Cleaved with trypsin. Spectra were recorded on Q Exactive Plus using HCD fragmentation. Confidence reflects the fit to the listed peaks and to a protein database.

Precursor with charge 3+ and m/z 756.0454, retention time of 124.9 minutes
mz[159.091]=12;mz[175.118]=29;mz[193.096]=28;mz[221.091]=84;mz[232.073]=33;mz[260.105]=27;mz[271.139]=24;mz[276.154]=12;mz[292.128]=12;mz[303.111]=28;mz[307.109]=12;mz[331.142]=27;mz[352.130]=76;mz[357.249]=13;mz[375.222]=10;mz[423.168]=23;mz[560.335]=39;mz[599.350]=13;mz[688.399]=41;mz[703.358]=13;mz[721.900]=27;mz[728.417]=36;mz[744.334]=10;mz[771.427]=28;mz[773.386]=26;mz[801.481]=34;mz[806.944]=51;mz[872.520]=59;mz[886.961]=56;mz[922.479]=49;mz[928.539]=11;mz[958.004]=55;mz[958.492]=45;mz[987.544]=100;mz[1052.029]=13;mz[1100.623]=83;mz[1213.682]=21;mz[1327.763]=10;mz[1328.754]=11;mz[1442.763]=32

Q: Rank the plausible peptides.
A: YGMAAC[+57.0215]AVDNLIDALQGKVEK (prob. 99%)

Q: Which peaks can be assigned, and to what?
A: 193.096 a(2), 221.091 b(2), 232.073 internal AC[+57.0215], 260.105 internal GMA, 276.154 y(2), 303.111 internal AAC[+57.0215], 331.142 internal C[+57.0215]AV, 352.130 b(3), 375.222 y(3), 423.168 b(4), 560.335 y(5), 688.399 y(6), 721.900 y(13)++, 771.427 y(14)++, 801.481 y(7), 806.944 y(15)++, 872.520 y(8), 886.961 y(16)++, 922.479 y(17)++, 958.004 y(18)++, 987.544 y(9), 1052.029 y(20)++, 1100.623 y(10), 1327.763 y(12)

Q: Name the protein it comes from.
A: Glyoxylate/hydroxypyruvate reductase B (tkrA, P58220, Escherichia coli), residues 295 to 315.

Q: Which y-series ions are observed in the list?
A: y2, y3, y5, y6, y7, y8, y9, y10, y12, y13, y14, y15, y16, y17, y18 and y20.

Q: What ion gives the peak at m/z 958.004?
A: The ion observed at m/z 958.004 is y(18)++. It represents the last 18 residues (AACAVDNLIDALQGKVEK), charge 2+.

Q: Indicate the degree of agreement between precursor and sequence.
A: Against the calculated m/z of 756.0451, the error is +0.5 ppm.